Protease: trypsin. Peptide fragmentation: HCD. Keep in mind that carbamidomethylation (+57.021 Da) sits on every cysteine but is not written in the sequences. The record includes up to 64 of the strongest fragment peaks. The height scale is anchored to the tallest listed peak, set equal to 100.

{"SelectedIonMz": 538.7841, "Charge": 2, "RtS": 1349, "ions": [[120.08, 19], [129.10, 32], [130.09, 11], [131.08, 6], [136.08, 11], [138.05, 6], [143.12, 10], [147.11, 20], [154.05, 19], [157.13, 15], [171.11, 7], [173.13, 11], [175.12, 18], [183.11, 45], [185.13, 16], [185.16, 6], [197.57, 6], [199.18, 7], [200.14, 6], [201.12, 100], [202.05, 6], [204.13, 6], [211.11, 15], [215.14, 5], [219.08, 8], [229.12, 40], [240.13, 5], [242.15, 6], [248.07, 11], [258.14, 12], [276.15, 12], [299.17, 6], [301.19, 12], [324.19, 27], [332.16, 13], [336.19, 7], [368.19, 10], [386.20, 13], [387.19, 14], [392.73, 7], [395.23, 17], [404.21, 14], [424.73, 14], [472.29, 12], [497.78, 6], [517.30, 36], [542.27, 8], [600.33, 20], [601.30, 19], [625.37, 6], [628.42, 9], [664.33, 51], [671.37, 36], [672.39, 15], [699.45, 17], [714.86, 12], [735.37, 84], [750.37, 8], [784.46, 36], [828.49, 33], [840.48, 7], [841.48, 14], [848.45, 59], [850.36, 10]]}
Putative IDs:
1) EVLAM(+15.99)IQEK [99%]
Molecular formula: C46H81N11O16S
Monoisotopic mass: 1075.5583 Da
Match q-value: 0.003
Order not fixed by the main ion series: E1-V2
Assigned peaks:
y1-H2O	129.10
y1-NH3	130.09
y1	147.11
int LA-CO	157.13
int LA	185.13
a2	201.12
b2-H2O	211.11
int AM(+15.99)	219.08
b2	229.12
int IQ	242.15
y2-H2O	258.14
y2	276.15
b3-H2O	324.19
int LAM(+15.99)	332.16
y6-CH4SO²⁺	336.19
y6²⁺	368.19
y3-H2O	386.20
y3-NH3	387.19
y7-CH4SO²⁺	392.73
b4-H2O	395.23
y3	404.21
y7²⁺	424.73
y4	517.30
b5-H2O	542.27
y5-CH4SO	600.33
y5	664.33
y6-CH4SO	671.37
y6	735.37
y7-CH4SO	784.46
y7	848.45